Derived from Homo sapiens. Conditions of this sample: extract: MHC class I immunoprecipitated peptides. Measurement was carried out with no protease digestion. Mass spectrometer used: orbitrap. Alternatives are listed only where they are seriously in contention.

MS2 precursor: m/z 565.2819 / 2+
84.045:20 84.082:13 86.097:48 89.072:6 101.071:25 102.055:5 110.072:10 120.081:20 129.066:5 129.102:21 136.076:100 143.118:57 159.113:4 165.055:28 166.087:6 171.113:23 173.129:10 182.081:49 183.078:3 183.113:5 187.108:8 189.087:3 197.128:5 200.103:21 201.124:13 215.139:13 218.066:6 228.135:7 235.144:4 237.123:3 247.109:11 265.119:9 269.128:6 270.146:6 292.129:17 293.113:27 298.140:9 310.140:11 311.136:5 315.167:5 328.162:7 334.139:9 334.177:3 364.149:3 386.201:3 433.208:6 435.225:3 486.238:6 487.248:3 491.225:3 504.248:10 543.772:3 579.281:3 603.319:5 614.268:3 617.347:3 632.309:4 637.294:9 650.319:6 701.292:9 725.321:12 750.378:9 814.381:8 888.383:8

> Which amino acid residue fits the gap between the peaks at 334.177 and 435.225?
The residue mass of threonine (T) is 101.048, which matches the gap of 101.048.

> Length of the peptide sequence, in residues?
Residues: 10.

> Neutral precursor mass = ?
1128.549 Da, calculated as (m/z − 1.00728) × 2.

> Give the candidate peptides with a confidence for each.
#1 AVYTSVQAQY (high, 99%)

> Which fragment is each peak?
136.076 = Y immonium, 143.118 = a2, 182.081 = y1, 293.113 = y2-NH3, 101.071 = Q immonium, 171.113 = b2, 84.045 = Q-NH3 immonium, 292.129 = y2-H2O, 310.140 = y2, 504.248 = b5-H2O, 328.162 = internal QAQ, 603.319 = b6-H2O, 315.167 = internal SVQ, 334.177 = b3, 491.225 = y4-H2O, 364.149 = y3-NH3, 435.225 = b4, 386.201 = internal SVQA

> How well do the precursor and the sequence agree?
Calculated m/z: 565.2798; error: +3.6 ppm.

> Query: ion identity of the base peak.
The signal at m/z 136.076 corresponds to Y immonium, namely the immonium ion of tyrosine.

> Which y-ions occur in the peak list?
y1 and y2.

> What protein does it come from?
Uncharacterized protein FLJ45252 (Q6ZSR9), residues 211 to 220.